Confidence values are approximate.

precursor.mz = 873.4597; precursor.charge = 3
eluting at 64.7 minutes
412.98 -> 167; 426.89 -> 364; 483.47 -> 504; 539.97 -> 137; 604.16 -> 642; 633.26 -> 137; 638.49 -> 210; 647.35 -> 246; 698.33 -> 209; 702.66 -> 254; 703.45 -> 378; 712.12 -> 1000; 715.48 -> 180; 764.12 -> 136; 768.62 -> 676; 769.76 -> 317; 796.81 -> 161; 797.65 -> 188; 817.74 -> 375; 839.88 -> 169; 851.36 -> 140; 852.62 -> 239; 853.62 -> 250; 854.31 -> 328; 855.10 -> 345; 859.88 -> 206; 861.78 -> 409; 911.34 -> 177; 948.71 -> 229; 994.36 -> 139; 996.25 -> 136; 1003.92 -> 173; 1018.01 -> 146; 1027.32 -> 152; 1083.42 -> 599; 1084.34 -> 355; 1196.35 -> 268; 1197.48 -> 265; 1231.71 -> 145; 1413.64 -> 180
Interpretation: [TMT6plex]-ALLTSHLLQSEIGDYDETLDR
Assignment confidence: 99%
Calculated mass: 2617.3438 Da
Explained intensity: 56%
Backbone bonds with an ion: 12 of 20
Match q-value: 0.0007
Peptide ends: one end was not made by the enzyme
Annotation:
412.98 -> 167 (?); 426.89 -> 364 (b6++); 483.47 -> 504 (b7++); 539.97 -> 137 (b8++); 604.16 -> 642 (b9++); 633.26 -> 137 (y5); 638.49 -> 210 (b10-H2O++); 647.35 -> 246 (b10++); 698.33 -> 209 (?); 702.66 -> 254 (?); 703.45 -> 378 (?); 712.12 -> 1000 (b11++); 715.48 -> 180 (b5); 764.12 -> 136 (?); 768.62 -> 676 (b12++); 769.76 -> 317 (?); 796.81 -> 161 (b13++); 797.65 -> 188 (?); 817.74 -> 375 (?); 839.88 -> 169 (?); 851.36 -> 140 (?); 852.62 -> 239 (b6); 853.62 -> 250 (?); 854.31 -> 328 (b14++); 855.10 -> 345 (?); 859.88 -> 206 (?); 861.78 -> 409 (?); 911.34 -> 177 (y7); 948.71 -> 229 (?); 994.36 -> 139 (?); 996.25 -> 136 (y17++); 1003.92 -> 173 (?); 1018.01 -> 146 (?); 1027.32 -> 152 (?); 1083.42 -> 599 (y9); 1084.34 -> 355 (y9 isotope); 1196.35 -> 268 (y10); 1197.48 -> 265 (?); 1231.71 -> 145 (?); 1413.64 -> 180 (?)

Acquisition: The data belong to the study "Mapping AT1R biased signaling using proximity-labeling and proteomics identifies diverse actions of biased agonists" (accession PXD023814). organism=Homo sapiens. Sample conditions: material: cells (streptavidin-enriched proximity-labeled proteins); genotype: doxycycline-inducible AT1R-APEX overexpression; extract: biotin-streptavidin enrichment; method: TMT multiplexed labeling, Orbitrap. The protease here was trypsin. Fragmentation type: CID. Fragment tolerance: 0.5 m/z.